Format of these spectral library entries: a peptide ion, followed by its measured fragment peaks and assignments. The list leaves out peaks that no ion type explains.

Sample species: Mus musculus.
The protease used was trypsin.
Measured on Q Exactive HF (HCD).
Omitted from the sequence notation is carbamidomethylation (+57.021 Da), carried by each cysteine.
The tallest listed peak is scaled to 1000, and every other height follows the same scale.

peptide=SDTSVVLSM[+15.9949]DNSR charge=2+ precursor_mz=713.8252
175.119[468] y1
203.066[329] b2
286.103[242] b3-H2O
304.113[265] b3
373.134[627] b4-H2O
376.192[297] y3
472.203[436] b5-H2O
490.212[164] b5
638.255[249] y5
661.289[774] y6-CH4SO
725.286[610] y6
774.372[567] y7-CH4SO
838.369[826] y7
873.438[838] y8-CH4SO
937.439[1000] y8
972.503[193] y9-CH4SO
How sure: 99%